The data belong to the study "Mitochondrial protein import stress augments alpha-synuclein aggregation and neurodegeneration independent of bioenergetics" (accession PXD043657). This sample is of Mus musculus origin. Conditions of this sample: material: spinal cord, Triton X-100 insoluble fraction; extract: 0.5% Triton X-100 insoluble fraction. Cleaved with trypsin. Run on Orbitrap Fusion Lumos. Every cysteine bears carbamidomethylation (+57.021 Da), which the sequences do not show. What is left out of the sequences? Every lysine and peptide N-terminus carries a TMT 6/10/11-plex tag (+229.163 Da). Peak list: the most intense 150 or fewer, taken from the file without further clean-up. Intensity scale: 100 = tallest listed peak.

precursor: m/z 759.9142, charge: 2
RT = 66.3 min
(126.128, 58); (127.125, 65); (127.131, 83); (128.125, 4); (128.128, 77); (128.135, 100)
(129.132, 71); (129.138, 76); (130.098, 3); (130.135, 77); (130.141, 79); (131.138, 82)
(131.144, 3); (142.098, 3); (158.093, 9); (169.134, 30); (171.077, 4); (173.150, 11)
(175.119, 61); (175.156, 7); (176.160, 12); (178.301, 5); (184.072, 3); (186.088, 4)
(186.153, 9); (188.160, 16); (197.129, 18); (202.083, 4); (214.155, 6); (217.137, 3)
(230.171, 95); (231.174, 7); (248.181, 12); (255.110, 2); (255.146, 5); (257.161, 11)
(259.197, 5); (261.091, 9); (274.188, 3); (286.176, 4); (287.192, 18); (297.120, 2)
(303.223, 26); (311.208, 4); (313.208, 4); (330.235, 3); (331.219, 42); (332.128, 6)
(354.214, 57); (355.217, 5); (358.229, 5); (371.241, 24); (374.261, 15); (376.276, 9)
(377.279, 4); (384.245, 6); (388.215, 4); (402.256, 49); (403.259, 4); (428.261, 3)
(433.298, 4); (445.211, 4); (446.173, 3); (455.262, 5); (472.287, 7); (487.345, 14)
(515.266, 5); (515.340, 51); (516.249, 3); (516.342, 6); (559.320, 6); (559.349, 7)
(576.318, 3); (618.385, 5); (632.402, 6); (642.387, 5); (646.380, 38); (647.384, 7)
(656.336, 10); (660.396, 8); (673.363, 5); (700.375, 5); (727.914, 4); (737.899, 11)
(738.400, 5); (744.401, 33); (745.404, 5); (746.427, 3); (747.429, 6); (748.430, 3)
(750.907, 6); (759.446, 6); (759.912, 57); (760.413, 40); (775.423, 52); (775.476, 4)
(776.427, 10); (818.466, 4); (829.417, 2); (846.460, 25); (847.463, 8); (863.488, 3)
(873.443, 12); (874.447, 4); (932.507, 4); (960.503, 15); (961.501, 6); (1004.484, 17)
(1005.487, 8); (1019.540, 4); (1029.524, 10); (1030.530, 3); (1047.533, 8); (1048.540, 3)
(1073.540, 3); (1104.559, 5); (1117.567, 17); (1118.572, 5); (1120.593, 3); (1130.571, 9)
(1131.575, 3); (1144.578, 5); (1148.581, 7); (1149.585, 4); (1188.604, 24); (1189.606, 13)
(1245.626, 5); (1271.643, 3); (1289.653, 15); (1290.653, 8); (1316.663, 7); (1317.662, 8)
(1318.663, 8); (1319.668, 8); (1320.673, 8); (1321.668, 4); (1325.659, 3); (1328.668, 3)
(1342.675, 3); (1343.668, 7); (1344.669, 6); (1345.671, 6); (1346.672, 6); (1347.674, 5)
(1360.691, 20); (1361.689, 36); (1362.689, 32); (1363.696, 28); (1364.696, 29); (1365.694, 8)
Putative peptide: TALMEANSTPVR - 99%
PTMs: only the fixed ones
Elemental formula: C61[13C]4H112N17[15N]O21S
Monoisotopic mass: 1517.8075 Da
Explained intensity: 78%
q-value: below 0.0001
Protein match: Isoform 2 of Pleckstrin homology domain-containing family B member 1 (Plekhb1, Q9QYE9-2)
Ions assigned: tag reporter = 126.128 | tag reporter = 127.125 | tag reporter = 127.131 | tag reporter = 128.125 | tag reporter = 128.128 | tag reporter = 128.135 | tag reporter = 129.132 | tag reporter = 129.138 | tag reporter = 130.135 | tag reporter = 130.141 | tag reporter = 131.138 | tag reporter = 131.144 | y1-NH3 = 158.093 | internal PV-CO = 169.134 | y1 = 175.119 | internal NS-H2O = 184.072 | internal AN = 186.088 | internal PV = 197.129 | internal NS = 202.083 | whole tag = 230.171 | whole tag isotope = 231.174 | y2-NH3 = 257.161 | internal ME = 261.091 | y2 = 274.188 | a1 = 303.223 | b1 = 331.219 | internal MEA = 332.128 | y3-NH3 = 354.214 | y3-NH3 isotope = 355.217 | y3 = 371.241 | a2 = 374.261 | b2-H2O = 384.245 | b2 = 402.256 | b2 isotope = 403.259 | internal ALME = 445.211 | internal MEAN = 446.173 | y4-NH3 = 455.262 | y4 = 472.287 | a3 = 487.345 | b3 = 515.340 | b3 isotope = 516.342 | y5 = 559.320 | a4 = 618.385 | b4 = 646.380 | b4 isotope = 647.384 | y6-NH3 = 656.336 | y6 = 673.363 | y7 = 744.401 | y7 isotope = 745.404 | a5 = 747.429 | a5 isotope = 748.430 | precursor-H2O++ = 750.907 | precursor++ = 759.912 | precursor++ isotope = 760.413 | b5 = 775.423 | b5 isotope = 776.427 | a6 = 818.466 | b6 = 846.460 | b6 isotope = 847.463 | y8 = 873.443 | y8 isotope = 874.447 | a7 = 932.507 | b7 = 960.503 | b7 isotope = 961.501 | y9 = 1004.484 | y9 isotope = 1005.487 | a8 = 1019.540 | b8-H2O = 1029.524 | b8-H2O isotope = 1030.530 | b8 = 1047.533 | b8 isotope = 1048.540 | y10 = 1117.567 | y10 isotope = 1118.572 | a9 = 1120.593 | b9-H2O = 1130.571 | b9-H2O isotope = 1131.575 | b9 = 1148.581 | b9 isotope = 1149.585 | y11 = 1188.604 | y11 isotope = 1189.606 | b10 = 1245.626